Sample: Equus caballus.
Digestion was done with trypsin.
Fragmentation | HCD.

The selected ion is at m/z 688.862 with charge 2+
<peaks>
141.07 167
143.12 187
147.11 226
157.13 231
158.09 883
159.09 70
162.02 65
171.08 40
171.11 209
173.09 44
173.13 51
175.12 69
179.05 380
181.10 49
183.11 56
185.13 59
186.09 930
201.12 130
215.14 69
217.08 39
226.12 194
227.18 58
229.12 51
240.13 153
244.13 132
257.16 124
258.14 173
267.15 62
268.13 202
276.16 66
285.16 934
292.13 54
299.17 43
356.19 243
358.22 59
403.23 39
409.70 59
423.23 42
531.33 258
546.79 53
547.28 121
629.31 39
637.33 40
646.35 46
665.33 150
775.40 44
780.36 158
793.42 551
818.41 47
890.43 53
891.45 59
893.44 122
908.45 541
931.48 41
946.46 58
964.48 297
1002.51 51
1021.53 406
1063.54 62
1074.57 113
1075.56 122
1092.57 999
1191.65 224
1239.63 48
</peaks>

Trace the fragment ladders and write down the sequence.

Precursor: m/z 688.862; charge: 2+; neutral mass: 1375.709 Da.

The y ions, taken from the C-terminus, build up from water plus a proton (19.018):
y1 147.11: +128.09 = K
y2 276.16: +129.05 = E
y4 531.33: +255.17 = perhaps R + V (order unknown)
y5 646.35: +115.02 = D
y6 793.42: +147.07 = F
y7 908.45: +115.03 = D
y8 1021.53: +113.08 = L/I
y9 1092.57: +71.04 = A
y10 1191.65: +99.08 = V
What is left from the last y ion to MH+: 185.07 = perhaps A + N, or G + Q (order unknown)

b ions in order from the N-terminus, measured from a proton (1.007):
b2 186.09: +185.08 = perhaps A + N, or G + Q (order unknown)
b3 285.16: +99.07 = V
b4 356.19: +71.03 = A
b 1002.51: +646.32 = an unassigned stretch
Remainder from the last b ion to MH+ minus water: 356.20 = an unassigned stretch

Between the cleavages of b 1002.51 and y 531.33, by the precursor mass: 156.12 = R
Between the cleavages of b 1002.51 and y 276.16, by the precursor mass: 99.05 = V

Result: [185.08]VALDFDRVEK, incomplete where a mass is shown. I and L are not distinguished.

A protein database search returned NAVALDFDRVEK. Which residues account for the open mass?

Gap 185.08 -> NA (185.080)
Its calculated mass is 1375.710 Da, and the precursor gives 1375.709.

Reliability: 0.99
Peak assignments:
  147.11 y1 +K
  276.16 y2 +E
  531.33 y4 +RV
  646.35 y5 +D
  793.42 y6 +F
  908.45 y7 +D
  1021.53 y8 +L
  1092.57 y9 +A
  546.79 y9 2+
  1191.65 y10 +V
  186.09 b2 +NA
  285.16 b3 +V
  356.19 b4 +A
  1002.51 b9
  258.14 y2-H2O
  890.43 y7-H2O
  1074.57 y9-H2O
  267.15 b3-H2O
  268.13 b3-NH3
  158.09 a2
  257.16 a3
  143.12 int AV-CO
  157.13 int AL-CO
  171.11 int AV
  185.13 int AL
  201.12 int LD-CO
  229.12 int LD